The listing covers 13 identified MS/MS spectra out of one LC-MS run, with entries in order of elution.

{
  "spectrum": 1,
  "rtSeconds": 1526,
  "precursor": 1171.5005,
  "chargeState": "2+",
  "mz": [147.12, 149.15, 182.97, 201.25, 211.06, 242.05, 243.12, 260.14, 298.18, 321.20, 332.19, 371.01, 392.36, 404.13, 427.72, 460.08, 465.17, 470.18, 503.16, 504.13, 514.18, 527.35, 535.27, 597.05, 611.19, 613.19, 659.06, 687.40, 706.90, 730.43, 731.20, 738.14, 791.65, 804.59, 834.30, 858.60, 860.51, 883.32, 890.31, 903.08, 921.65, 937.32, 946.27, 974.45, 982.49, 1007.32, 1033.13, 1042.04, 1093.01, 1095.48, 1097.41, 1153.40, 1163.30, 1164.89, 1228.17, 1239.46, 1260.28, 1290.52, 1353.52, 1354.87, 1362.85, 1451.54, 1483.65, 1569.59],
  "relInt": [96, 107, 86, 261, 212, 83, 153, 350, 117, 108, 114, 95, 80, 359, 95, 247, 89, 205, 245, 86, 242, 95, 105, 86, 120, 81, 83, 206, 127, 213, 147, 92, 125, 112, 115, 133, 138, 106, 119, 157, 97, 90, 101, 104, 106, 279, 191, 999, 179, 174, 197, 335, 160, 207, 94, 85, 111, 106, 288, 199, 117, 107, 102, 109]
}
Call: MQPLSTDSEGGGSSSSSDEVQEK, near certain, 99%
Modifications: none | Mass error: +0.0 ppm | Matched intensity: 32% | Protein: Serine/threonine-protein kinase ATR-like N-HEAT region domain-containing protein (Q6GQH7)
Peak identities:
* 147.12 = y1
* 404.13 = y3
* 503.16 = y4
* 834.30 = y7
* 1095.48 = y10
* 1239.46 = y12
* 1353.52 = y14
* 1569.59 = y16
* 1042.04 = y21²⁺
* 260.14 = b2
* 470.18 = b4
* 242.05 = b2-H2O
* 243.12 = b2-NH3
* 504.13 = y4 isotope

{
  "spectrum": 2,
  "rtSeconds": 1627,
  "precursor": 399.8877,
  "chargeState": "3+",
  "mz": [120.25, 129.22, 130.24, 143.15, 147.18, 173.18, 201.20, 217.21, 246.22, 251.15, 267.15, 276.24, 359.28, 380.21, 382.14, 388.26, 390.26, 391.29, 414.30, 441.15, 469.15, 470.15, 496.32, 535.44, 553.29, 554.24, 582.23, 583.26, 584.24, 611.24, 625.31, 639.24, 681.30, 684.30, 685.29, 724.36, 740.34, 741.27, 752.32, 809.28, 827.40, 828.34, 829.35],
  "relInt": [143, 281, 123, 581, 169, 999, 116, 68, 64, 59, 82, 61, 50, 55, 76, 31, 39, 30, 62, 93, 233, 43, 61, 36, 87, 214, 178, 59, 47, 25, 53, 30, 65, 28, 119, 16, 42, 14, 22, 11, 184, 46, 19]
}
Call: SLGLSDEHIVK, near certain, 99%
Modifications: none | Mass error: +1.0 ppm | Matched intensity: 44% | Protein: Leucine--tRNA ligase, cytoplasmic (lars1.L, Q6AX83)
Peak identities:
* 147.18 = y1
* 246.22 = y2
* 359.28 = y3
* 496.32 = y4
* 625.31 = y5
* 740.34 = y6
* 827.40 = y7
* 414.30 = y7²⁺
* 201.20 = b2
* 129.22 = y1-H2O
* 173.18 = a2
* 741.27 = y6 isotope
* 828.34 = y7 isotope

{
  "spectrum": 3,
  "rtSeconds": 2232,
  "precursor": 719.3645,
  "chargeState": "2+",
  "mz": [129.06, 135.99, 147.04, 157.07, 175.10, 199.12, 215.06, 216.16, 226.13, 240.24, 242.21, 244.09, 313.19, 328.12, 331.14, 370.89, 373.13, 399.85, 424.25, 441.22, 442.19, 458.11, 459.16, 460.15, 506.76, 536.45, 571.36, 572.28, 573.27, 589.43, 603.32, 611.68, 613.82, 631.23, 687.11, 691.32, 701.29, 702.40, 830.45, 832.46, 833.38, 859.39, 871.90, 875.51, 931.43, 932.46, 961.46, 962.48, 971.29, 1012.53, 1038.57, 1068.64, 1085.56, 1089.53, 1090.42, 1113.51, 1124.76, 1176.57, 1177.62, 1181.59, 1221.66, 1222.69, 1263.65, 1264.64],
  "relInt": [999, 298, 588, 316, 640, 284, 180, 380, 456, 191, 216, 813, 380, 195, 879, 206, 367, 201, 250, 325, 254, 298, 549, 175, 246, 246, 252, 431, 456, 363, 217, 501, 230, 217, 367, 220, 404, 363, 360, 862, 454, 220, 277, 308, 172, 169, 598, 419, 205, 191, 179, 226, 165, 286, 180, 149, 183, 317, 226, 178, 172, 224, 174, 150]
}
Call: SSSSQELFIQSPK, near certain, 99%
Modifications: none | Mass error: -0.2 ppm | Matched intensity: 47% | Protein: Acyl-CoA dehydrogenase family member 11 (acad11.L, A0A8J0VNS8)
Peak identities:
* 244.09 = y2
* 331.14 = y3
* 459.16 = y4
* 572.28 = y5
* 832.46 = y7
* 961.46 = y8
* 1089.53 = y9
* 1176.57 = y10
* 1263.65 = y11
* 175.10 = b2
* 129.06 = y1-H2O
* 226.13 = y2-H2O
* 157.07 = b2-H2O
* 701.29 = b7-H2O
* 691.32 = a7
* 147.04 = y1 or a2
* 833.38 = y7 isotope
* 962.48 = y8 isotope
* 1177.62 = y10 isotope
* 1264.64 = y11 isotope

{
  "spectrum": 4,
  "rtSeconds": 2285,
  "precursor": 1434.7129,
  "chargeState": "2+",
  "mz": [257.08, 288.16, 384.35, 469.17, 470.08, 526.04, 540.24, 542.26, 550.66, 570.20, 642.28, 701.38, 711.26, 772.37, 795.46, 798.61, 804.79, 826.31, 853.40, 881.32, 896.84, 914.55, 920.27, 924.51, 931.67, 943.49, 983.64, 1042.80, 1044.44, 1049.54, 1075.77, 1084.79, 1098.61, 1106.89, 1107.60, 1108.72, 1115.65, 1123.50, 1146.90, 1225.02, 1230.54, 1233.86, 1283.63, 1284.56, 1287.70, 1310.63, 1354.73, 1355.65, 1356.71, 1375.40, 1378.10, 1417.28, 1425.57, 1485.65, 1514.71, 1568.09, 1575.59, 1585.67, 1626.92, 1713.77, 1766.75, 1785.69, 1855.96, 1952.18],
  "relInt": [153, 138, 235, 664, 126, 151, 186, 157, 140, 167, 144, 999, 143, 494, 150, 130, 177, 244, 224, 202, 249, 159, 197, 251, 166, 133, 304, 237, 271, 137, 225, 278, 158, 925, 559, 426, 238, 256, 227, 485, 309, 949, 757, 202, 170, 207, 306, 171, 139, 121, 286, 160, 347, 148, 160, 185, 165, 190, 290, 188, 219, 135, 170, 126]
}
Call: LASMPSGGAVAAAASGGSAAPAAGGSAAPAEEKK, very likely, 90%
Modifications: none | Mass error: +1.0 ppm | Matched intensity: 41% | Protein: Large ribosomal subunit protein P2 (rplp2.L, Q0IHG1)
Peak identities:
* 1044.44 = y11
* 1115.65 = y12
* 1283.63 = y14
* 1354.73 = y15
* 1626.92 = y19
* 1713.77 = y20
* 1855.96 = y22
* 1233.86 = y30²⁺
* 1378.10 = y33²⁺
* 1514.71 = b19
* 1585.67 = b20
* 257.08 = y2-H2O
* 1098.61 = y12-NH3
* 853.40 = b10-H2O
* 924.51 = b11-H2O
* 914.55 = a11
* 701.38 = y6 or b8
* 772.37 = b9 or y7
* 1084.79 = y26²⁺ or b13
* 1284.56 = y14 isotope
* 1355.65 = y15 isotope

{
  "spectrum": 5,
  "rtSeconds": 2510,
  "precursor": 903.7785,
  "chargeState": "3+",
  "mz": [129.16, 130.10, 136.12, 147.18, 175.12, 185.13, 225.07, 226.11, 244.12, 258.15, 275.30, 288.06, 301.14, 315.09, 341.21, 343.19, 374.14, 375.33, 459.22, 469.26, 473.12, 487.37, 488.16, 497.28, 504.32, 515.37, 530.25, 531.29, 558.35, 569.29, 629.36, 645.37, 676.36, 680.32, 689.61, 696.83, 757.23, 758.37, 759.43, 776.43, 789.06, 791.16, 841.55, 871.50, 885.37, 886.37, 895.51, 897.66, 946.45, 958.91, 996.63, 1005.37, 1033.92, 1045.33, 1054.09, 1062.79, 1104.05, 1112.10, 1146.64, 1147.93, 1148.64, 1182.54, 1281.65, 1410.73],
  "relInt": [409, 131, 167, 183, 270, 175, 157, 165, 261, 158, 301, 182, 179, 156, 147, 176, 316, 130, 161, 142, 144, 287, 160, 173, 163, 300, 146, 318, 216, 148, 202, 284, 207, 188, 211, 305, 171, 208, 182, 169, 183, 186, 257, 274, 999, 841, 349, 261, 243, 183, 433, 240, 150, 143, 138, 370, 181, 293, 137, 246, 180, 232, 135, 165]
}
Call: TADQAVDQETQIQVNLHSQNSNLR, very likely, 90%
Modifications: none | Mass error: +0.8 ppm | Matched intensity: 19% | Protein: C2H2-type domain-containing protein (znf839.L, A0A974H873)
Peak identities:
* 175.12 = y1
* 1182.54 = y10
* 1281.65 = y11
* 1005.37 = y17²⁺
* 1062.79 = y18²⁺
* 1112.10 = y19²⁺
* 1147.93 = y20²⁺
* 487.37 = b5
* 946.45 = b17²⁺
* 569.29 = b6-NH3
* 459.22 = a5
* 288.06 = b3 or y2

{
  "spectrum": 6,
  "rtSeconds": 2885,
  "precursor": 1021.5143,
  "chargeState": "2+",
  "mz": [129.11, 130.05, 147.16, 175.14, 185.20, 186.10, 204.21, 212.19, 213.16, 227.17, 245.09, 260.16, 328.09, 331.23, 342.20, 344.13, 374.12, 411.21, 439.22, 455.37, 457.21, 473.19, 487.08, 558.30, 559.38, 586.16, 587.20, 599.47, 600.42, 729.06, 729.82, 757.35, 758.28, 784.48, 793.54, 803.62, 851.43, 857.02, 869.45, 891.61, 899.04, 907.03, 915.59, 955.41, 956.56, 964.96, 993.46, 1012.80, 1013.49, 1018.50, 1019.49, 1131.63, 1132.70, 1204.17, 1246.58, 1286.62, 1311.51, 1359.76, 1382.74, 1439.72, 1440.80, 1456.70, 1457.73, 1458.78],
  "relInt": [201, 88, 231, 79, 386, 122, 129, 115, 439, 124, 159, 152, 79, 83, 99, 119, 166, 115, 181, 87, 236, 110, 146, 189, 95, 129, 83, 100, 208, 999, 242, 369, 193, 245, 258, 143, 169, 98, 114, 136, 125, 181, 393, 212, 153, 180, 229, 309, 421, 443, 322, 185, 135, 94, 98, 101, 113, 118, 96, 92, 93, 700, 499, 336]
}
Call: IVEDEPNNICEADRIAIK, near certain, 99%
Modifications: none | Mass error: -0.5 ppm | Matched intensity: 59% | Protein: Exportin-2 (cse1l.S, A0A1L8ELC5)
Peak identities:
* 147.16 = y1
* 260.16 = y2
* 331.23 = y3
* 600.42 = y5
* 1018.50 = y9
* 1131.63 = y10
* 1359.76 = y12
* 1456.70 = y13
* 729.06 = y13²⁺
* 793.54 = y14²⁺
* 964.96 = y17²⁺
* 213.16 = b2
* 342.20 = b3
* 457.21 = b4
* 586.16 = b5
* 129.11 = y1-H2O
* 1439.72 = y13-NH3
* 439.22 = b4-H2O
* 185.20 = a2
* 558.30 = a5
* 915.59 = y8 or y16²⁺
* 1012.80 = prec-H2O²⁺
* 1013.49 = prec-NH3²⁺
* 1019.49 = y9 isotope
* 1132.70 = y10 isotope
* 1440.80 = y13-NH3 isotope
* 1457.73 = y13 isotope

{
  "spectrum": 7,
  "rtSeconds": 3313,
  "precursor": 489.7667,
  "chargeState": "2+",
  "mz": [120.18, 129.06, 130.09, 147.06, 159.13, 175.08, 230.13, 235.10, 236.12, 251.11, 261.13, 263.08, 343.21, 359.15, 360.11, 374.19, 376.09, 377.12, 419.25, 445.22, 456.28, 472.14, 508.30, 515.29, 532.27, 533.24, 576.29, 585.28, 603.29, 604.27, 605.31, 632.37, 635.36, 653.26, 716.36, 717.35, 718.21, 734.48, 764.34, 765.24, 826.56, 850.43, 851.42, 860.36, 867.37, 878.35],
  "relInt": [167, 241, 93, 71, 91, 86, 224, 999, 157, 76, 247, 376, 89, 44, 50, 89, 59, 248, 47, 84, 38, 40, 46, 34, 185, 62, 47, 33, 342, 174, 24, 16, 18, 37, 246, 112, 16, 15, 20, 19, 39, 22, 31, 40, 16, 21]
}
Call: DFLASALNK, near certain, 99%
Modifications: none | Mass error: +0.7 ppm | Matched intensity: 68%
Peak identities:
* 147.06 = y1
* 261.13 = y2
* 374.19 = y3
* 445.22 = y4
* 532.27 = y5
* 603.29 = y6
* 716.36 = y7
* 263.08 = b2
* 376.09 = b3
* 129.06 = y1-H2O
* 515.29 = y5-NH3
* 585.28 = y6-H2O
* 235.10 = a2
* 419.25 = a4
* 120.18 = imm F
* 533.24 = y5 isotope
* 604.27 = y6 isotope
* 717.35 = y7 isotope

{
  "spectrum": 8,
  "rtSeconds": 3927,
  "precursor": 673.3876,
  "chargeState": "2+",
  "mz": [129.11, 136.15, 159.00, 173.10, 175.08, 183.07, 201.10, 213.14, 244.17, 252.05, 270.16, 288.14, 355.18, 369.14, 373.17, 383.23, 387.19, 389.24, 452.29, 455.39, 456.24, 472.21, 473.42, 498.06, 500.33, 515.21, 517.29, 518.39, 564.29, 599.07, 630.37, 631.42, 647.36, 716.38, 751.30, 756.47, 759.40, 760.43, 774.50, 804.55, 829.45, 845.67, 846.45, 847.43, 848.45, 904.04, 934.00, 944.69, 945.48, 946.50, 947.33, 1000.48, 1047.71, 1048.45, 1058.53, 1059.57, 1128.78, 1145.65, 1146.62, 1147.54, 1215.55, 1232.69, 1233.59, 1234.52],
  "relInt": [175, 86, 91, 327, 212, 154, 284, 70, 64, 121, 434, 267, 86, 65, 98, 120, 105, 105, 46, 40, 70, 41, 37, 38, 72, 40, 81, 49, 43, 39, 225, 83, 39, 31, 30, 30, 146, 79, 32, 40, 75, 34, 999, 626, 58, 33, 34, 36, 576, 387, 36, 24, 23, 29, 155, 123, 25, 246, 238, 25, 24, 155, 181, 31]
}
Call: ISSLVSELQTIR, near certain, 99%
Modifications: none | Mass error: -0.5 ppm | Matched intensity: 71%
Peak identities:
* 175.08 = y1
* 389.24 = y3
* 517.29 = y4
* 630.37 = y5
* 759.40 = y6
* 846.45 = y7
* 945.48 = y8
* 1145.65 = y10
* 1232.69 = y11
* 201.10 = b2
* 500.33 = b5
* 716.38 = b7
* 1215.55 = y11-NH3
* 183.07 = b2-H2O
* 383.23 = b4-H2O
* 173.10 = a2
* 373.17 = a4
* 472.21 = a5
* 270.16 = b3-H2O or y2-H2O
* 288.14 = b3 or y2
* 1058.53 = b10 or y9
* 631.42 = y5 isotope
* 760.43 = y6 isotope
* 847.43 = y7 isotope
* 946.50 = y8 isotope

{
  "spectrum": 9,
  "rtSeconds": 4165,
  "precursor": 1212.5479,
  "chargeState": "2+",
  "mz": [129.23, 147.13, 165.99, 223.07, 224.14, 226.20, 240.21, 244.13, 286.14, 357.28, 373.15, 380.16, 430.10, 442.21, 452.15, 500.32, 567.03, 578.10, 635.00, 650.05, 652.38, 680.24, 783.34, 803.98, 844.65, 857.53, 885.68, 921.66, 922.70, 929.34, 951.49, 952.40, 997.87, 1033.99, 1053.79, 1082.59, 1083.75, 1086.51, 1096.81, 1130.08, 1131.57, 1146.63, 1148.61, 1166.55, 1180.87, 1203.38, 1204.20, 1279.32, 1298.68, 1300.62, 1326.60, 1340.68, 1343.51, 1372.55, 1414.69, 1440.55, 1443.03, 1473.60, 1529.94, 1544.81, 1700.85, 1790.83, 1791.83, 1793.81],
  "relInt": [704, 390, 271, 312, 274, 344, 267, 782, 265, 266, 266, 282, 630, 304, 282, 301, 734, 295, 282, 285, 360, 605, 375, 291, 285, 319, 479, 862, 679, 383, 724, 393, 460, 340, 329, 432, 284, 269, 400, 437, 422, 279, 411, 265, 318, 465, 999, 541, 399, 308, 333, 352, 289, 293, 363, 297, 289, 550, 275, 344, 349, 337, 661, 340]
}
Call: YHEHITNGFENMPAGFMGMLK, very likely, 90%
Modifications: none | Mass error: -2.0 ppm | Matched intensity: 22% | Protein: Prostaglandin reductase 1 (XELAEV_18006685mg, A0A974I3R1)
Peak identities:
* 147.13 = y1
* 783.34 = y7
* 951.49 = y9
* 1082.59 = y10
* 929.34 = y17²⁺
* 997.87 = y18²⁺
* 430.10 = b3
* 680.24 = b5
* 1473.60 = b12
* 373.15 = y3-H2O
* 1203.38 = prec-H2O²⁺
* 1083.75 = y10 isotope

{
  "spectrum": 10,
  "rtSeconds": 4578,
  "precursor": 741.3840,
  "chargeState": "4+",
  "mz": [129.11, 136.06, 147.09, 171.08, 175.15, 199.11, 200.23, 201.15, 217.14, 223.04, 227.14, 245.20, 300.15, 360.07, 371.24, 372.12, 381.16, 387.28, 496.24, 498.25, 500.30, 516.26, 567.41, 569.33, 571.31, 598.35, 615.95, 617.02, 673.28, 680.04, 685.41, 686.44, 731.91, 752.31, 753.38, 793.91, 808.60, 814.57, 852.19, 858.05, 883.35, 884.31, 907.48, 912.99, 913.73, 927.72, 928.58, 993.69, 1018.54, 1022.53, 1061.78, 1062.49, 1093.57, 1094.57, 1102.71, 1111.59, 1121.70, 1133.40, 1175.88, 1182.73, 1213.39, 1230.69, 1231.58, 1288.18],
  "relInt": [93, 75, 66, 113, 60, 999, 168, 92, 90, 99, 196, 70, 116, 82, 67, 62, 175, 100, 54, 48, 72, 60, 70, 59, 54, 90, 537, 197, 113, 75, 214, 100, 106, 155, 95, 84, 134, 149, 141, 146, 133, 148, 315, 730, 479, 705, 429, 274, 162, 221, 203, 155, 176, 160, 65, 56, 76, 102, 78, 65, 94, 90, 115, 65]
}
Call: LIGSLEEVHMPQNGINHAGITALADSFK, near certain, 99%
Modifications: none | Mass error: +1.7 ppm | Matched intensity: 45% | Protein: Ran GTPase-activating protein 1 (rangap1.L, Q7ZY43)
Peak identities:
* 147.09 = y1
* 381.16 = y3
* 496.24 = y4
* 567.41 = y5
* 1022.53 = y10
* 1093.57 = y11
* 1230.69 = y12
* 615.95 = y12²⁺
* 927.72 = y18²⁺
* 1061.78 = y20²⁺
* 1175.88 = y22²⁺
* 912.99 = y26³⁺
* 227.14 = b2
* 371.24 = b4
* 129.11 = y1-H2O
* 858.05 = b16-H2O²⁺
* 199.11 = a2
* 1231.58 = y23-NH3²⁺ or y23-H2O²⁺

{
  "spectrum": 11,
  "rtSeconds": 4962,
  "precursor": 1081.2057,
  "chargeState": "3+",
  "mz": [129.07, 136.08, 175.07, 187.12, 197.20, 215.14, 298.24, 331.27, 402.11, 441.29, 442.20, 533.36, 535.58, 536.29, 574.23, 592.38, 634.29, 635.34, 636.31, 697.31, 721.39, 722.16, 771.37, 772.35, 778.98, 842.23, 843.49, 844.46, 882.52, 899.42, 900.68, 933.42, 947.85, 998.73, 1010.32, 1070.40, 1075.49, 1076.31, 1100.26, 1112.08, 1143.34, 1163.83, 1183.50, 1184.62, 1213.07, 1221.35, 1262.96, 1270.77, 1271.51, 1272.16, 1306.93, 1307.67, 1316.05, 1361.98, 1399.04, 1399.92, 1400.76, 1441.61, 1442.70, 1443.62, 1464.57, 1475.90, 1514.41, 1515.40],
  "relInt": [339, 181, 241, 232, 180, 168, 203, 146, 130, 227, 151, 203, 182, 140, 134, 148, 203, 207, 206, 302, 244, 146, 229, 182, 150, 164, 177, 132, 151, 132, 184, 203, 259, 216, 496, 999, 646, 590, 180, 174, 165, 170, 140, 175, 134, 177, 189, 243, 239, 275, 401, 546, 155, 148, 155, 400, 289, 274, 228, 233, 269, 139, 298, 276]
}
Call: LTTEGQATLERLENMLGNSIGNQHTMAGVR, near certain, 99%
Modifications: none | Mass error: -0.8 ppm | Matched intensity: 43%
Peak identities:
* 175.07 = y1
* 331.27 = y3
* 402.11 = y4
* 533.36 = y5
* 634.29 = y6
* 771.37 = y7
* 899.42 = y8
* 1070.40 = y10
* 1183.50 = y11
* 592.38 = y11²⁺
* 1441.61 = y14
* 721.39 = y14²⁺
* 843.49 = y16²⁺
* 1271.51 = y23²⁺
* 1306.93 = y24²⁺
* 1399.04 = y26²⁺
* 933.42 = y26³⁺
* 1514.41 = y28²⁺
* 1010.32 = y28³⁺
* 215.14 = b2
* 778.98 = b14²⁺
* 1475.90 = b28-H2O²⁺
* 187.12 = a2
* 900.68 = y17²⁺ or b16²⁺
* 1075.49 = prec-H2O³⁺

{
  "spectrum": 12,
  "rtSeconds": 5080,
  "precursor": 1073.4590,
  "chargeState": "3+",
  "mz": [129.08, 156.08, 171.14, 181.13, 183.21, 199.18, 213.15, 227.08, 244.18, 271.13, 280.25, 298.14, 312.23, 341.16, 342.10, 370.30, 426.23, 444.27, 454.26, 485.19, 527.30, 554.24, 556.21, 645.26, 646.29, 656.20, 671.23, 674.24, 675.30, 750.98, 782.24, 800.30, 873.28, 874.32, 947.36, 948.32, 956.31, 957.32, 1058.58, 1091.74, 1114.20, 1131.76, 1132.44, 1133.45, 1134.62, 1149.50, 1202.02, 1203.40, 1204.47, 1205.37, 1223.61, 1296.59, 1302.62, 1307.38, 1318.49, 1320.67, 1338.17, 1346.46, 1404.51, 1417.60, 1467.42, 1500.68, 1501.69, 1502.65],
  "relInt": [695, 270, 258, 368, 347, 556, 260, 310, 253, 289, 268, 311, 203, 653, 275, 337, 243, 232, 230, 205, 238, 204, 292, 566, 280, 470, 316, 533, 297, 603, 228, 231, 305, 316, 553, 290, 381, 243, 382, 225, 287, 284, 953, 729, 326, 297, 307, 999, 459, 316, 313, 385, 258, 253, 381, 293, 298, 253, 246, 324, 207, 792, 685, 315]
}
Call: TEGSGLEPEDGMDVETAPTVAGQFEDADVDH, near certain, 99%
Modifications: none | Mass error: +1.1 ppm | Matched intensity: 43%
Peak identities:
* 156.08 = y1
* 271.13 = y2
* 370.30 = y3
* 485.19 = y4
* 556.21 = y5
* 671.23 = y6
* 800.30 = y7
* 947.36 = y8
* 1132.44 = y10
* 1302.62 = y12
* 1500.68 = y14
* 750.98 = y14²⁺
* 674.24 = b7
* 1318.49 = b13
* 1417.60 = b14
* 782.24 = y7-H2O
* 213.15 = b2-H2O
* 527.30 = b6-H2O
* 1203.40 = y11 or b12
* 675.30 = b7 isotope
* 948.32 = y8 isotope
* 1133.45 = y10 isotope
* 1501.69 = y14 isotope

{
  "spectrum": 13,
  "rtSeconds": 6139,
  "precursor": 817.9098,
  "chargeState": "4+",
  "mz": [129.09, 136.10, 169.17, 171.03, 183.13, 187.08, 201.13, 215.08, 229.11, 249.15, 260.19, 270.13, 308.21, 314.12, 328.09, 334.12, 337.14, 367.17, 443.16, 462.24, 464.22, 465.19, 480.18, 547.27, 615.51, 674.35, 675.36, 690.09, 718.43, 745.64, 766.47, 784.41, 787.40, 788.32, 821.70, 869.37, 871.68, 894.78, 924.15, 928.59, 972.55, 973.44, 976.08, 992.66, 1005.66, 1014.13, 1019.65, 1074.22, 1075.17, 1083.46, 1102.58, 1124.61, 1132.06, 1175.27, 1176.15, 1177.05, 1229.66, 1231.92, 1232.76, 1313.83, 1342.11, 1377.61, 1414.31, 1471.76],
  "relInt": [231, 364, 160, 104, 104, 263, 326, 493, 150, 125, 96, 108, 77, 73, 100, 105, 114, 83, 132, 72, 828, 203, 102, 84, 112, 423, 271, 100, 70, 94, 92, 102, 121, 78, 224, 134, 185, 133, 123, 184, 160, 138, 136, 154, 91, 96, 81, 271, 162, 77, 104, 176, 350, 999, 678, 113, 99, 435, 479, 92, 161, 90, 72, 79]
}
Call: VDLDGSGYISDYELHDLFKEANLPLPGYK, near certain, 99%
Modifications: none | Mass error: +3.8 ppm | Matched intensity: 61%
Peak identities:
* 367.17 = y3
* 464.22 = y4
* 674.35 = y6
* 787.40 = y7
* 972.55 = y9
* 1229.66 = y11
* 615.51 = y11²⁺
* 745.64 = y13²⁺
* 871.68 = y15²⁺
* 992.66 = y17²⁺
* 1074.22 = y18²⁺
* 1132.06 = y19²⁺
* 1175.27 = y20²⁺
* 1231.92 = y21²⁺
* 821.70 = y21³⁺
* 1342.11 = y23²⁺
* 894.78 = y23³⁺
* 924.15 = y24³⁺
* 215.08 = b2
* 328.09 = b3
* 443.16 = b4
* 766.47 = b20³⁺
* 129.09 = y1-H2O
* 1083.46 = y10-H2O
* 1232.76 = b22-H2O²⁺
* 187.08 = a2
* 136.10 = imm Y
* 465.19 = y4 isotope
* 788.32 = y7 isotope

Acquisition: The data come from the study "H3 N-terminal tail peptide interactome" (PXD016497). Sampled organism(s): Xenopus laevis. The study asks why the histone variant H3.3, and in particular its serine 31, is required for Xenopus gastrulation. Biotinylated H3.3 N-terminal tail peptides (wild type, S31A, phospho-mimic S31D) were used as baits in pull-downs from interphase or mitotic Xenopus egg extracts to identify proteins attracted or repelled by the S31 change. Sample details: material: egg extract; extract: biotinylated H3.3 N-terminal tail peptide pull-down, streptavidin beads. Enzymatic digestion was performed using trypsin. Acquisition: HCD on Orbitrap Fusion. Expect fragment mass errors of up to 0.5 m/z.